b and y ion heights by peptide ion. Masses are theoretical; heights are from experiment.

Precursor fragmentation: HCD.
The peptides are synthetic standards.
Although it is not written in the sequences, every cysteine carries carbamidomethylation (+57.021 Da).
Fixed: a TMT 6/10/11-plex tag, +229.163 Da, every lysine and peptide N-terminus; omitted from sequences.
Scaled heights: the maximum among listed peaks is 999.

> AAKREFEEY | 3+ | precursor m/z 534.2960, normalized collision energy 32
182.081,999 (y1) / 301.207,194 (b1) / 311.124,83 (y2) / 365.255,333 (b3++)
372.244,55 (b2) / 443.305,111 (b4++) / 507.827,83 (b5++) / 581.361,55 (b6++)
645.882,361 (b7++) / 650.840,250 (y8++) / 710.403,444 (b8++) / 872.378,28 (y6)

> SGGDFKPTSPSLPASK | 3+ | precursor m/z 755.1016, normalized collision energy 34
316.202,150 (y4++) / 317.202,110 (b1) / 372.744,20 (y5++) / 374.224,30 (b2)
376.276,160 (y1) / 431.245,20 (b3) / 463.308,190 (y2) / 464.787,30 (y7++)
525.803,689 (b6++) / 534.345,90 (y3) / 546.272,490 (b4) / 574.329,50 (b7++)
607.353,20 (y10++) / 624.853,210 (b8++) / 631.398,999 (y4) / 668.369,430 (b9++)
693.341,40 (b5) / 716.895,10 (b10++) / 744.482,70 (y5) / 760.411,320 (b11++)
785.982,30 (y11++) / 816.953,260 (b12++) / 831.514,40 (y6) / 859.516,190 (y12++)
865.480,10 (b13++) / 900.998,30 (b14++) / 928.567,210 (y7) / 944.514,10 (b15++)
945.540,10 (y14++) / 974.051,30 (y15++) / 1015.599,50 (y8) / 1050.598,50 (b6)
1116.646,20 (y9) / 1213.699,100 (y10) / 1335.731,10 (b9)

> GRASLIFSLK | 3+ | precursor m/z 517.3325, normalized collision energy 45
222.150,270 (b2++) / 287.192,380 (b1) / 301.185,390 (b4++) / 357.727,250 (b5++)
376.276,999 (y1) / 414.269,230 (b6++) / 443.293,50 (b2) / 487.803,130 (b7++)
489.360,420 (y2) / 531.319,130 (b8++) / 576.392,739 (y3) / 601.362,120 (b4)
714.446,330 (b5) / 723.460,480 (y4) / 827.530,150 (b6) / 836.544,100 (y5)
974.598,50 (b7) / 1061.630,90 (b8) / 1174.715,20 (b9)

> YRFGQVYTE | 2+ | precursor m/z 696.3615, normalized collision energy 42
148.060,392 (y1) / 249.108,500 (y2) / 377.216,190 (b4++) / 393.234,262 (b1)
412.171,24 (y3) / 441.245,999 (b5++) / 490.779,274 (b6++) / 549.335,119 (b2)
572.311,190 (b7++) / 622.835,36 (b8++) / 753.424,595 (b4) / 881.483,654 (b5)
980.552,178 (b6) / 999.489,48 (y8) / 1143.615,36 (b7)

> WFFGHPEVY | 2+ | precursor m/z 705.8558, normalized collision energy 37
182.081,50 (y1) / 281.150,60 (y2) / 416.250,180 (b1) / 452.737,310 (b5++)
501.263,40 (b6++) / 507.245,80 (y4) / 563.318,240 (b2) / 565.785,310 (b7++)
615.319,30 (b8++) / 710.386,260 (b3) / 767.408,999 (b4) / 904.467,390 (b5)

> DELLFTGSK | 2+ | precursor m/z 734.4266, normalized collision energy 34
345.197,579 (b1) / 376.276,340 (y1) / 463.308,180 (y2) / 474.240,999 (b2)
520.329,569 (y3) / 587.324,959 (b3) / 621.377,719 (y4) / 700.408,969 (b4)
768.445,869 (y5) / 847.476,450 (b5) / 881.529,430 (y6) / 948.524,170 (b6)
994.613,250 (y7) / 1005.545,80 (b7) / 1092.578,70 (b8) / 1123.656,130 (y8)

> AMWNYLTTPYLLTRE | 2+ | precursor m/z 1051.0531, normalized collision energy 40
301.207,999 (b1) / 304.162,70 (y2) / 405.209,70 (y3) / 432.248,719 (b2)
518.293,50 (y4) / 618.327,210 (b3) / 631.377,40 (y5) / 732.370,549 (b4)
891.493,210 (y7) / 895.433,330 (b5) / 992.541,50 (y8) / 1008.517,120 (b6)
1093.589,90 (y9) / 1109.565,70 (b7) / 1206.673,80 (y10) / 1210.613,30 (b8)
1369.736,50 (y11) / 1483.779,40 (y12)